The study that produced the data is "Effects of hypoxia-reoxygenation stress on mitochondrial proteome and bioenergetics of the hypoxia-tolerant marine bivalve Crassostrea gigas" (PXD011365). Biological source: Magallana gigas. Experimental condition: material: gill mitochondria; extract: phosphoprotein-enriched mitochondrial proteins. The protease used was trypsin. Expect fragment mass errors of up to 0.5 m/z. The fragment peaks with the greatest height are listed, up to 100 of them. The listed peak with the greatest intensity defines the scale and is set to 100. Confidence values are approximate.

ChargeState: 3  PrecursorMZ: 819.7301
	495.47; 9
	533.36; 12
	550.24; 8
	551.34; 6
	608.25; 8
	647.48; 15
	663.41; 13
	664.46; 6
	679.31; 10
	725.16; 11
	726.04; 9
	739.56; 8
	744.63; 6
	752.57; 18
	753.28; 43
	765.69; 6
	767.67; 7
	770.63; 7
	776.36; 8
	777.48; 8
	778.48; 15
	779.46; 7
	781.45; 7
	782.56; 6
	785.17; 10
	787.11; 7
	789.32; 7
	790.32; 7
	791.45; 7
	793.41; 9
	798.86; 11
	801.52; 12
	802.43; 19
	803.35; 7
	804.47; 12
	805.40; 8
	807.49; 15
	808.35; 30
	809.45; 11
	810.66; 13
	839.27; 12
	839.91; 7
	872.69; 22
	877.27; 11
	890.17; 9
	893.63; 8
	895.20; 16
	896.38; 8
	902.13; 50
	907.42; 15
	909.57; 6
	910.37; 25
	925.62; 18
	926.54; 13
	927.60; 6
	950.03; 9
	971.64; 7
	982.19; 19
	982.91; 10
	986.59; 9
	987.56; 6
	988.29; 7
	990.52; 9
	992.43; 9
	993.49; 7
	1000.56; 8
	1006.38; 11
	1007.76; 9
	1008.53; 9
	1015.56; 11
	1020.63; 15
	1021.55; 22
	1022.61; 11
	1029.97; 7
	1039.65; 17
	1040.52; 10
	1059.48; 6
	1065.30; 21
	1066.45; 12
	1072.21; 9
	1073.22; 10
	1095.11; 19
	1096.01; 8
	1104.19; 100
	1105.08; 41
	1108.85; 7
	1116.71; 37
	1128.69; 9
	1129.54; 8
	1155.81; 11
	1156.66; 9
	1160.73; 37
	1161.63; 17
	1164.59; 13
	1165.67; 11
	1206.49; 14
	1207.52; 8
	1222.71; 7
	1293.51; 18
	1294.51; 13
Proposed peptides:
- HLEDLAESLGVSGELEDLC(+57.02)KDK, probability 0.99
PTMs: carbamidomethylation on C19 | Chemical formula: C103H169N27O40S | Precursor mass error: -2.3 ppm | Intensity explained: 35% | Residues whose order the peaks leave open: S8-L9, G10-V11, G13-E14, C19-K22
Assigned peaks: 550.24 y4, 663.41 y5, 778.48 y6, 907.42 y7, 1020.63 y8, 1206.49 y10, 1293.51 y11, 647.48 y11 2+, 890.17 y16 2+, 925.62 y17 2+, 982.19 y18 2+, 1039.65 y19 2+, 1104.19 y20 2+, 1160.73 y21 2+, 608.25 b5, 679.31 b6, 808.35 b7, 1008.53 b9, 1164.59 b11, 990.52 b9-H2O, 533.36 b10 2+ or y4-NH3, 664.46 y5 isotope, 779.46 y6 isotope, 809.45 b7 isotope, 1165.67 b11 isotope, 1207.52 y10 isotope, 1294.51 y11 isotope